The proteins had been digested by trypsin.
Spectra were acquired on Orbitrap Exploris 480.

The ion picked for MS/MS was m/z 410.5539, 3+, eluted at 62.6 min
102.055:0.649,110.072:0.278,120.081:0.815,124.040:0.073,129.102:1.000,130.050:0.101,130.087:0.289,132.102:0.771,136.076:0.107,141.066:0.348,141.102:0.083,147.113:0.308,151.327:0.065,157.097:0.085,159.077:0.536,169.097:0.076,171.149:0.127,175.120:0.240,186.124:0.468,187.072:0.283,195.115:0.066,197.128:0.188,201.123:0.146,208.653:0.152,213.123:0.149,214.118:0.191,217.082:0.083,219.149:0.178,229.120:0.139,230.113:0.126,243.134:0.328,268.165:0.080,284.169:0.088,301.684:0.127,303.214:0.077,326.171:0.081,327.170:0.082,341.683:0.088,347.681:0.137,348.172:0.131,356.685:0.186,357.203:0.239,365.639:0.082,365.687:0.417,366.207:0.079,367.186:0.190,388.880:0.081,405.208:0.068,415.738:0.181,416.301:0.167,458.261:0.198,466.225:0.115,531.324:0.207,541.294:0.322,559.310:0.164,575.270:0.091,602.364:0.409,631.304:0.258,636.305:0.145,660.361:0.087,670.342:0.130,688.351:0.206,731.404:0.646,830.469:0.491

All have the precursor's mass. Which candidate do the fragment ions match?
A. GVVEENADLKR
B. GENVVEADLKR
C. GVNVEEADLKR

Option B. Matched b and y ions: 8 for A, 12 for B and 10 for C.

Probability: 0.99
What each peak is:
imm E 102.06
a2+ 159.08
y1+ 175.12
b2+ 187.07
y3++ 208.65
y5++ 301.68
y2+ 303.21
y6-H2O++ 357.20
y6++ 366.21
y7++ 415.74
y3+ 416.30
y4+ 531.32
y5+ 602.36
y6+ 731.40
y7+ 830.47